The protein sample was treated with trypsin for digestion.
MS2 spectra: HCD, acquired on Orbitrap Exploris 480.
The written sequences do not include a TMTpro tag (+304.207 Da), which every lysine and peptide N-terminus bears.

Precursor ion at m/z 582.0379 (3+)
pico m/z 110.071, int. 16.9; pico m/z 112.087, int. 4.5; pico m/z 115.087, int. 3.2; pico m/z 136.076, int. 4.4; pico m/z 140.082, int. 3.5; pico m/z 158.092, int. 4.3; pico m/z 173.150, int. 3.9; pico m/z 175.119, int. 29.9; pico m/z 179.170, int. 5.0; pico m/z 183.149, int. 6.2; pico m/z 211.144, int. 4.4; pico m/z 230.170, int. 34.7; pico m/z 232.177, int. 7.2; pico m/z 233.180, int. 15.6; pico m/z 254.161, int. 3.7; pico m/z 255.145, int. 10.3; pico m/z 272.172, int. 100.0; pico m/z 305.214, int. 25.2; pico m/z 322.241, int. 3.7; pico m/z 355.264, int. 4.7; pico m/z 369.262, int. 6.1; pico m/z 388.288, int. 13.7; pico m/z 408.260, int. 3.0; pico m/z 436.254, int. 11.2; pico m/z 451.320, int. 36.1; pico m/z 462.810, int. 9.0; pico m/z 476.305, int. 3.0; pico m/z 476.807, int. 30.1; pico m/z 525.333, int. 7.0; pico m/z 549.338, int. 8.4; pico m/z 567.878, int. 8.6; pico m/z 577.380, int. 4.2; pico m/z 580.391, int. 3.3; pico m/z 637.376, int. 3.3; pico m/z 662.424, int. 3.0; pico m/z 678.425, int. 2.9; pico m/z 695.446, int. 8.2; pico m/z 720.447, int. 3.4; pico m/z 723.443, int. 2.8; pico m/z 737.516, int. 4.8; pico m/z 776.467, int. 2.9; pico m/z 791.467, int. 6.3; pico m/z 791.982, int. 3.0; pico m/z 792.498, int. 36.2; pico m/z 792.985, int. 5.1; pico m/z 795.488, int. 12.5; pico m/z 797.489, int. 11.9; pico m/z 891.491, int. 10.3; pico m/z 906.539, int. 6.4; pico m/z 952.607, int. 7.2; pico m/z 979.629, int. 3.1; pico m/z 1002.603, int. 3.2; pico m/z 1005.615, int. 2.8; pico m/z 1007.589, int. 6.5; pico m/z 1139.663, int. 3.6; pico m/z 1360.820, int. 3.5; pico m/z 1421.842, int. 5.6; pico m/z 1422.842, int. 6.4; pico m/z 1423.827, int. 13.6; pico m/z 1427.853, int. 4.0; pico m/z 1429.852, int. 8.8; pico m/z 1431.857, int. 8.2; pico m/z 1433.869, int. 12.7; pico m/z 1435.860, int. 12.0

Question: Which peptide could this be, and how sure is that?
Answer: KTNPLMK
P(correct): 0.99

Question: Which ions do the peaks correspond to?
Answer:
whole tag: 305.214
b1++: 369.262
y1: 451.320
b3++: 476.807
b4++: 525.333
y3: 695.446
b1: 737.516
y4: 792.498
y5: 906.539
b3: 952.607
y6: 1007.589

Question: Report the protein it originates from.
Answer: Cytochrome b (MT-CYB, P00156), residues 6 to 12.

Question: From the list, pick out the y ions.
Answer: y1, y3, y4, y5 and y6.

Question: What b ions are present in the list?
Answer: b1, b3 and b4.